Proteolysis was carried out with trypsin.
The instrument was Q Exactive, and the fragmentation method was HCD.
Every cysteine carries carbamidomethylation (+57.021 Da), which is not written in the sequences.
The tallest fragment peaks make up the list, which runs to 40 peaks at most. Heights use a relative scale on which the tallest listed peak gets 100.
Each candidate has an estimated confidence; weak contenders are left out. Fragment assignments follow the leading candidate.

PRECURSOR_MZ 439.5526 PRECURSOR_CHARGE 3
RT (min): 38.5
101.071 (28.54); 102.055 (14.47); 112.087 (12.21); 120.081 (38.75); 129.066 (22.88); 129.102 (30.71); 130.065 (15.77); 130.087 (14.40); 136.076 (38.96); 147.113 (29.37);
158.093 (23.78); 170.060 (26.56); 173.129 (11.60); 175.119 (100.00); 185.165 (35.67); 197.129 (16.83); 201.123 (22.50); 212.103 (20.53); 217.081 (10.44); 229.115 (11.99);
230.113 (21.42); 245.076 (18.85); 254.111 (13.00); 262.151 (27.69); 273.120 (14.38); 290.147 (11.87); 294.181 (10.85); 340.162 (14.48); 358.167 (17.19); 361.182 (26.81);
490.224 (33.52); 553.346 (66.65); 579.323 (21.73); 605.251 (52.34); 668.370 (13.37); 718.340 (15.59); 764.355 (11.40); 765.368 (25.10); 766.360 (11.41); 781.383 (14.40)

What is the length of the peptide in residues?
A total of 12 residues.

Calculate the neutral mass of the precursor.
1315.636 Da, where the mass equals 3 times (m/z − 1.00728).

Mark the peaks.
101.071 [a2]; 102.055 [imm. E]; 112.087 [imm. R-NH3]; 129.066 [b2]; 158.093 [y1-NH3]; 175.119 [y1]; 212.103 [b3-H2O]; 217.081 [internal-DE-CO]; 230.113 [b3]; 245.076 [internal-DE]; 273.120 [y2-NH3]; 290.147 [y2]; 340.162 [b4-H2O]; 358.167 [b4]; 361.182 [y3]; 490.224 [y4]; 605.251 [y5]; 718.340 [y6]

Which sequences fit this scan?
GATQQILDEADR
Probability correct: 0.99

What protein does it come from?
T-complex protein 1 subunit beta (CCT2, Q9W392), residues 377 to 388.

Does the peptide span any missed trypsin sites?
None present.

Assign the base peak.
The peak at m/z 175.119 comes from y1, that is, the last residue (R), charge 1+.